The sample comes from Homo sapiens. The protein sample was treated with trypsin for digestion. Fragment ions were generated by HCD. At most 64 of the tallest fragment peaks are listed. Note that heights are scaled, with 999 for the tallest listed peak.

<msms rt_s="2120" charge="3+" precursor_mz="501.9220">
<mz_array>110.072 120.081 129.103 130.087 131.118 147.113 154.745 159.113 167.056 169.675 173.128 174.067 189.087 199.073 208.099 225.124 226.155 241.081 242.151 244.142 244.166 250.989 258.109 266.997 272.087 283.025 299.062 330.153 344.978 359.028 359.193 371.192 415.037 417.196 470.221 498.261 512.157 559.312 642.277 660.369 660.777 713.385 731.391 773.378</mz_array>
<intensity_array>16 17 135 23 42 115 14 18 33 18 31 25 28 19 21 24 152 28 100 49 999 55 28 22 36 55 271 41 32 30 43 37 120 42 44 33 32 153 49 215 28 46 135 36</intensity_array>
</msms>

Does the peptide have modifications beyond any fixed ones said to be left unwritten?
Nope.

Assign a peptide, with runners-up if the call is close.
LQESDSLATSIDPK 99%

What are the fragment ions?
y1-H2O (129.103), y1-NH3 (130.087), y1 (147.113), TS internal (189.087), b2-NH3 (225.124), y2-H2O (226.155), b2 (242.151), y2 (244.166), QE internal (258.109), y3 (359.193), b3 (371.192), TSID internal (417.196), y5 (559.312), b6-H2O (642.277), y7-H2O (713.385), y7 (731.391), b7 (773.378)

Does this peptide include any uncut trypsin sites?
Missed cleavages: none.

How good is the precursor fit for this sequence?
Computed m/z 501.9227, giving -1.5 ppm error.

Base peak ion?
Assignment for m/z 244.166: y2, i.e. the last 2 residues (PK), charge 1+.

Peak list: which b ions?
b2, b3 and b7.